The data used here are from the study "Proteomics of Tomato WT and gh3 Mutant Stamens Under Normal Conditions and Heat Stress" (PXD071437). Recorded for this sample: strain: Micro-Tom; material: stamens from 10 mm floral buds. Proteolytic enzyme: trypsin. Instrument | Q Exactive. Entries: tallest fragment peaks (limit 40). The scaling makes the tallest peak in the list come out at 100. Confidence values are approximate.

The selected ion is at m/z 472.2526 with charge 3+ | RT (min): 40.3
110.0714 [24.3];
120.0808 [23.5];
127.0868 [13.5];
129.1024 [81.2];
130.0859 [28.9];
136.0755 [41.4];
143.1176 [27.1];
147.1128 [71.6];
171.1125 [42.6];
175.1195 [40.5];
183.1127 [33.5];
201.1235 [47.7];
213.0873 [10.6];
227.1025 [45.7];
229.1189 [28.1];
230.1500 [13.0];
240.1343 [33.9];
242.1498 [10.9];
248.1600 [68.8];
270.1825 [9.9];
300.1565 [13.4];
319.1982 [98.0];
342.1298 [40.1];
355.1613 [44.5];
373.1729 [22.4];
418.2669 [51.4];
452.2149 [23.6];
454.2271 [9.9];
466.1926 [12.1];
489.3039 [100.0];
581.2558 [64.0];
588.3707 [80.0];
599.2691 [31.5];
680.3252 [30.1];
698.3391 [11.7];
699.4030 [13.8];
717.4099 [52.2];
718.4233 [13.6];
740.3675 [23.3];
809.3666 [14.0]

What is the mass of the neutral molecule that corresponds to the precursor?
It is 1413.736 Da, since (m/z − 1.00728) × 3 gives that value.

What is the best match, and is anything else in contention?
EKDPEVEVAVATK
Estimated probability: 99%

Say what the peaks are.
129.10 -> y(1)-H2O, 130.09 -> y(1)-NH3, 143.12 -> internal-VA-CO, 147.11 -> y(1), 171.11 -> internal-VA, 201.12 -> y(4)-NH3++, 213.09 -> internal-DP, 227.10 -> b(4)-NH3++, 229.12 -> internal-EV, 230.15 -> a(2), 240.13 -> b(2)-H2O, 242.15 -> internal-AVA, 248.16 -> y(2), 270.18 -> internal-VAV, 300.16 -> internal-EVA, 319.20 -> y(3), 342.13 -> internal-DPE, 355.16 -> b(3)-H2O, 373.17 -> b(3), 418.27 -> y(4), 452.21 -> b(4)-H2O, 489.30 -> y(5), 581.26 -> b(5)-H2O, 588.37 -> y(6), 599.27 -> b(5), 680.33 -> b(6)-H2O, 698.34 -> b(6), 699.40 -> y(7)-H2O, 717.41 -> y(7), 809.37 -> b(7)-H2O

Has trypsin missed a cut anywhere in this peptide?
Number missed: 1, directly after K2.

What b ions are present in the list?
b3, b5 and b6.

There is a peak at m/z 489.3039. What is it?
The ion at m/z 489.3039 is y(5), corresponding to the last 5 residues (AVATK), charge 1+.